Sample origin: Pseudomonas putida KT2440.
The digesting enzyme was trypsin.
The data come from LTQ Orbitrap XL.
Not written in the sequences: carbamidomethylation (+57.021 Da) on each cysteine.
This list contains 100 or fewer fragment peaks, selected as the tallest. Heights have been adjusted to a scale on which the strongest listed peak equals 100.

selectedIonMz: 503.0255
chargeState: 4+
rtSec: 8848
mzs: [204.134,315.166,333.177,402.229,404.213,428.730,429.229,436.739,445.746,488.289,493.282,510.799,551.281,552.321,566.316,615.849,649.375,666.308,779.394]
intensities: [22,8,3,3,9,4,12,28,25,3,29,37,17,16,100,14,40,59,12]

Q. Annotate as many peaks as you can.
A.
m/z 204.134: y2
m/z 315.166: y3-H2O
m/z 333.177: y3
m/z 402.229: b7 2+
m/z 404.213: y4
m/z 436.739: b8-H2O 2+
m/z 445.746: b8 2+
m/z 493.282: b9-H2O 2+
m/z 551.281: y5
m/z 566.316: b10 2+
m/z 615.849: b11 2+
m/z 649.375: b5
m/z 666.308: y6
m/z 779.394: y7

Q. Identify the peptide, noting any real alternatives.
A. RLIEHPGSLQVIDFAEGK - 0.99

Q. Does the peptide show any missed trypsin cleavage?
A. The count is 1, after R1.

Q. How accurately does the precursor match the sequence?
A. The deviation from the calculated m/z of 503.0258 is -0.6 ppm.